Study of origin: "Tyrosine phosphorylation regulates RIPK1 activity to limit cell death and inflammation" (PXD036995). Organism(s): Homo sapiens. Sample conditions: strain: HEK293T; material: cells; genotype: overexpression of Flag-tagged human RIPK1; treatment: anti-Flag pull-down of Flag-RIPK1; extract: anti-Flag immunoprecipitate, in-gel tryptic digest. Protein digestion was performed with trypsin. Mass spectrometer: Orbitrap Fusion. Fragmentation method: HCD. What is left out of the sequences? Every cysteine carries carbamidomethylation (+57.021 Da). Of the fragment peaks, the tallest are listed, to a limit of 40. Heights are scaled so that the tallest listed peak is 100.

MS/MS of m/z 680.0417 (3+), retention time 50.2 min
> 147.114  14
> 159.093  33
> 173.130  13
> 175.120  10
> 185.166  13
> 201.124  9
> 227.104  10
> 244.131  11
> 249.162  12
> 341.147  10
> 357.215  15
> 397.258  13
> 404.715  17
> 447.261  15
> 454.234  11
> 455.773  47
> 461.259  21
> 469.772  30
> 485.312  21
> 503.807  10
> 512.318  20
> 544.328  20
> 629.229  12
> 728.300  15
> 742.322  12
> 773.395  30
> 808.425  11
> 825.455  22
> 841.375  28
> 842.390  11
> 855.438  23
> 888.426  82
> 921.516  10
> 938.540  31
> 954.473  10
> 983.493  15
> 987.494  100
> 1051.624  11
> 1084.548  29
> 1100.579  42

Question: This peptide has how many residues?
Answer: The peptide has 17 residues.

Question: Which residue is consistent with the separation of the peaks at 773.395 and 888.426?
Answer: The spacing of 115.031 matches aspartate (D), whose residue mass is 115.027.

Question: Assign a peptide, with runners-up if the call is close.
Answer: KDLKPENILVDNDFHIK 0.99

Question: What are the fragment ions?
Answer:
y1 147.114
y3 397.258
y4 544.328
y6 773.395
y7 888.426
y8 987.494
y9 1100.579
b2 244.131
b3 357.215
b4 485.312
b7 825.455
b8 938.540
b8++ 469.772
b9 1051.624
b2-NH3 227.104
b7-NH3 808.425
b7-NH3++ 404.715
b8-NH3 921.516
b8-NH3++ 461.259
int. PEN 341.147
int. PENI 454.234

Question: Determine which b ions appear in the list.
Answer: b2, b3, b4, b7, b8 and b9.

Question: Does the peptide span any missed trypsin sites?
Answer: Cleavage did not occur after K1; the total is 1.

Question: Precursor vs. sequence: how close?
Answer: Theory gives m/z 680.0371; the error is then +6.8 ppm.